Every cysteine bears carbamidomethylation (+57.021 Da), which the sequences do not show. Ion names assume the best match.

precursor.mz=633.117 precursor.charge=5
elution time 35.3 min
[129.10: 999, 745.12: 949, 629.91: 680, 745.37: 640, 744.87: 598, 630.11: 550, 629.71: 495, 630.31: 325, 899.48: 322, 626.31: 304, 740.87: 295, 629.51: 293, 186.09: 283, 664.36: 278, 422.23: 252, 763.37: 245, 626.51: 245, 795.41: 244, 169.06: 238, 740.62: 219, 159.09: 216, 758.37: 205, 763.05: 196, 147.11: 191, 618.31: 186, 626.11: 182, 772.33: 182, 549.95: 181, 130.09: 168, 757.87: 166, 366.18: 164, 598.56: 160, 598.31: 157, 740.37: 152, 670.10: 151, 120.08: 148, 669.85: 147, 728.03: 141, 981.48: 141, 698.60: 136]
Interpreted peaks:
147.11  y1 +K
422.23  y4 +STS
664.36  y6 +NK
795.41  y7 +M
981.48  y8 +W
757.87  y12++
186.09  b2 +GQ
772.33  b6
549.95  b13+++
129.10  y1-H2O
130.09  y1-NH3
169.06  b2-NH3
629.51  precursor-H2O^5
629.71  precursor-NH3^5
120.08  immonium F
629.91  precursor-NH3^5 M+1
630.11  precursor-NH3^5 M+2
630.31  precursor-NH3^5 M+3
758.37  y12++ M+1
Best candidate: GQWDREFKKENTKEEKFWMNKSTSK (strong, 90%)
Modifications: none | Intensity explained: 51% | Bond coverage: 8 of 24 | Measured neutral mass: 3160.549 Da

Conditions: This one is from Homo sapiens. Protease used: trypsin. Tandem mass spectra were obtained by HCD.